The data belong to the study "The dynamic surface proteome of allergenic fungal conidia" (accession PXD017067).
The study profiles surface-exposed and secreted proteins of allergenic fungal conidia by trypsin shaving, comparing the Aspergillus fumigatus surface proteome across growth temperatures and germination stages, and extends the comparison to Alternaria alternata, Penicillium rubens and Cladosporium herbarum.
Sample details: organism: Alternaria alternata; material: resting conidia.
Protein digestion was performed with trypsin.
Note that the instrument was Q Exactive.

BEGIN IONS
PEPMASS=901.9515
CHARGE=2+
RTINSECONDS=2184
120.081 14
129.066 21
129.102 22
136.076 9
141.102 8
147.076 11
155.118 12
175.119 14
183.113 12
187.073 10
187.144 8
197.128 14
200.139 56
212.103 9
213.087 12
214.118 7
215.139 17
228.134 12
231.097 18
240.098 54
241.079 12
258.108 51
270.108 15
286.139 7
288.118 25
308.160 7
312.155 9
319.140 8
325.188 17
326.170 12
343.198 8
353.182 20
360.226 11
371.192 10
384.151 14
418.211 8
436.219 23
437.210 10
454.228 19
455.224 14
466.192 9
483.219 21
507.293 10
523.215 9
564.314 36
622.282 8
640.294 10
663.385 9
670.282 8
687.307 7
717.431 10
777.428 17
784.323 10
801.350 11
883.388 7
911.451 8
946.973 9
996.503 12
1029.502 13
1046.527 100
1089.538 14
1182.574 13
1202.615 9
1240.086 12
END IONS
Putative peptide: EQLTEGVPGDNVGFNVK [99%]
Chemical formula: C78H123N21O28
Backbone bonds with an ion: 10 of 16
Cleavage: one end was not made by the enzyme
Peak identities: imm F 120.08, y1-H2O 129.10, int EG 187.07, int LT-CO 187.14, int VP 197.13, int TE-H2O 213.09, int NV 214.12, int LT 215.14, int TE 231.10, b2-H2O 240.10, b2-NH3 241.08, b2 258.11, int PGD 270.11, int EGV 286.14, int TEG 288.12, int GFN 319.14, a3 343.20, b3-H2O 353.18, y3 360.23, b3 371.19, int PGDN 384.15, int NVGF 418.21, b4-H2O 454.23, int PGDNV 483.22, y4 507.29, y5 564.31, b6-H2O 640.29, y6 663.39, y7 777.43, b9 911.45, y10-NH3 1029.50, y10 1046.53, y12 1202.62